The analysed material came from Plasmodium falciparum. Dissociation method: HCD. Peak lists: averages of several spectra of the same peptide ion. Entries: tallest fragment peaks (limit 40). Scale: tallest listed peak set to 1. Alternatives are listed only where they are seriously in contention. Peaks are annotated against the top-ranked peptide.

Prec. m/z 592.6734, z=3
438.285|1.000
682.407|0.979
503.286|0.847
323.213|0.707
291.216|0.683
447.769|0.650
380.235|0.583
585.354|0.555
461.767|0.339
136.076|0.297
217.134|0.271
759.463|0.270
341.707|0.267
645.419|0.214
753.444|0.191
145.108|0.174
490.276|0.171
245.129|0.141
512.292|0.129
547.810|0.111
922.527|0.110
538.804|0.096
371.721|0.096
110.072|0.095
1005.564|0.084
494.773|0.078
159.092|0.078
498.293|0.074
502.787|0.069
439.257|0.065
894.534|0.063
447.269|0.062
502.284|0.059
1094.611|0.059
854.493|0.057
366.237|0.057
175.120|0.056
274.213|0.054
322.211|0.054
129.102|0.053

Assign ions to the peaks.
| m/z | ion |
|---|---|
| 291.216 | y_1 +K(itraq4) |
| 438.285 | y_2 +F |
| 585.354 | y_3 +F |
| 682.407 | y_4 +P |
| 341.707 | y_4 2+ |
| 753.444 | y_5 +A |
| 854.493 | y_6 +T |
| 645.419 | b_3 +(itraq4)-K(itraq4)LD |
| 323.213 | b_3 2+ |
| 759.463 | b_4 +N |
| 380.235 | b_4 2+ |
| 922.527 | b_5 +Y |
| 461.767 | b_5 2+ |
| 512.292 | b_6 2+ +T |
| 1094.611 | b_7 +A |
| 547.810 | b_7 2+ |
| 371.721 | b_4-NH3 2+ |
| 1005.564 | b_6-H2O |
| 503.286 | b_6-H2O 2+ |
| 538.804 | b_7-H2O 2+ |
| 894.534 | a_5 |
| 217.134 | internal PF-CO |
| 245.129 | internal PF |
| 136.076 | imm. Y |
| 145.108 | tag ion |

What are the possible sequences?
(itraq4)-K(itraq4)LDNYTAPFFK(itraq4)
ID confidence: confident
Alternative assignments: -

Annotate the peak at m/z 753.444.
The ion y_5 gives the peak at m/z 753.444; it corresponds to the last 5 residues (APFFK), charge 1+.

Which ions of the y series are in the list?
y1, y2, y3, y4, y5 and y6.